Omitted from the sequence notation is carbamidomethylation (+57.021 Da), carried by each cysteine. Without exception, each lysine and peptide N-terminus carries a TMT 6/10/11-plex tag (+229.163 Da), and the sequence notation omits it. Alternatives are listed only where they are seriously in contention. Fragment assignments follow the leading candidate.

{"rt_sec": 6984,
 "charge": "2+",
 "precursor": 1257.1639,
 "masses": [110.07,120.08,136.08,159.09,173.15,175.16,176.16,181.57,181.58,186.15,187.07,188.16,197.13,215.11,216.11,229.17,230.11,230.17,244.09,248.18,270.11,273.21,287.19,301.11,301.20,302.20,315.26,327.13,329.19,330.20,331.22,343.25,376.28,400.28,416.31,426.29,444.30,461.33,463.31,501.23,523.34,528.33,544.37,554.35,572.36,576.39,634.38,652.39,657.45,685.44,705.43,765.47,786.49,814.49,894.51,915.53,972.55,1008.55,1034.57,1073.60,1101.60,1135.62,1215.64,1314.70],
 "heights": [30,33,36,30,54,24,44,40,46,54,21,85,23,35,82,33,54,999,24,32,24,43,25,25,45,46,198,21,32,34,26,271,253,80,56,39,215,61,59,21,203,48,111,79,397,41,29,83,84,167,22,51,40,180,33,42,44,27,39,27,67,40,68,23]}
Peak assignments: y1 +K = 376.28; y2 +F = 523.34; y3 +E = 652.39; y4 +L = 765.47; y5 +E = 894.51; b1 +L = 343.25; b2 +T = 444.30; b3 +Q = 572.36; b4 +I = 685.44; b5 +E = 814.49; b6 +T = 915.53; b7 +G = 972.55; b8 +E = 1101.60; b9 +N = 1215.64; b10 +V = 1314.70; y3-18 = 634.38; y7-64 = 1034.57; y8-64 = 1135.62; b2-18 = 426.29; b3-18 = 554.35; a1 = 315.26; a2 = 416.31; a3 = 544.37; a4 = 657.45; a5 = 786.49; a8 = 1073.60; internal GE = 187.07; internal TQ = 230.11; internal EN = 244.09; internal GEN = 301.11; Imm-F = 120.08; cleaved tag = 230.17
Candidate peptides:
- LTQIETGENVTGM(+15.99)ELEFK | 99%
Modifications: oxidation on M13
Formula: C104[13C]8H183N23[15N]2O37S
Precursor error: -0.2 ppm
Explained intensity: 75%
Protein: Receptor-type tyrosine-protein phosphatase delta (Ptprd, Q64487)
Position in protein: 1632-1649
Taxon: Mus musculus
Observed mass: 2512.313 Da
Residues whose order the peaks leave open: T11-M13

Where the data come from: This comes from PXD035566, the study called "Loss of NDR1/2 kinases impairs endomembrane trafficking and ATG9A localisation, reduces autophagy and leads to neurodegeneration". Sample from Mus musculus. The peptides result from digestion with trypsin. Acquired on Orbitrap Eclipse with HCD.